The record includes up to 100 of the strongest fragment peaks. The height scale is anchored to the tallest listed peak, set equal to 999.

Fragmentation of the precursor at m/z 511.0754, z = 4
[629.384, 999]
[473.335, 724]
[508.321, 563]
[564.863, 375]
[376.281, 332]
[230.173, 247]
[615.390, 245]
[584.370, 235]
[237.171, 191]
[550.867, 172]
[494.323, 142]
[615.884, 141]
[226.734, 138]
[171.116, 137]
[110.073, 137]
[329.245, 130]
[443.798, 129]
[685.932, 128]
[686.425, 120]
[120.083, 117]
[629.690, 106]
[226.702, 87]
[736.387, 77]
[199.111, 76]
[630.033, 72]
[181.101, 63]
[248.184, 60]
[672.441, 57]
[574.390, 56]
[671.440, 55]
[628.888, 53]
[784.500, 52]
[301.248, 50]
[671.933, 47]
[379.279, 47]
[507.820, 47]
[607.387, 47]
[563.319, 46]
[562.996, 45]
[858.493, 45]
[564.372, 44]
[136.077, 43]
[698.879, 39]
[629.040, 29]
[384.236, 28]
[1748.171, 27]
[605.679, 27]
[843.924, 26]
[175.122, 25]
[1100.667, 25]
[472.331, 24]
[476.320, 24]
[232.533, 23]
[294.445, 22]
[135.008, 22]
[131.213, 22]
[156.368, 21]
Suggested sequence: [+229.1629]-GK[+229.1629]IEEIELPTPK[+229.1629] 99%
PTMs: a TMT 6/10/11-plex tag on the N-terminus, a TMT 6/10/11-plex tag on K2 and a TMT 6/10/11-plex tag on K12; Error: +14.0 ppm; Matched intensity: 60%; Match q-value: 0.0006; Neutral mass: 2040.272 Da; Order not fixed by the main ion series: G1-I3
Peak assignments: 629.384 [b7++] | 473.335 [y2] | 508.321 [b5++] | 564.863 [b6++] | 376.281 [y1] | 230.173 [whole tag] | 237.171 [y2++] | 171.116 [PT-CO internal] | 443.798 [b4++] | 685.932 [b8++] | 686.425 [b8++ isotope] | 199.111 [PT internal] | 181.101 [PT-H2O internal] | 574.390 [y3] | 671.440 [y4] | 379.279 [b3++]

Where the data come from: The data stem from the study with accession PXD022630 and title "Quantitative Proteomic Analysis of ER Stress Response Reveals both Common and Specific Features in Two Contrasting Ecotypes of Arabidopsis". Species sampled: Arabidopsis thaliana. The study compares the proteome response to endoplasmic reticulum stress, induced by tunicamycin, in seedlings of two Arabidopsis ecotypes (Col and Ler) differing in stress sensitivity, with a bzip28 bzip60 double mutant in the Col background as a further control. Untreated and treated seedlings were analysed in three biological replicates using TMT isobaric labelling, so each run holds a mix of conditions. The peptides come from proteins digested with trypsin. The mass spectrometer used was Q Exactive, with HCD as the fragmentation method.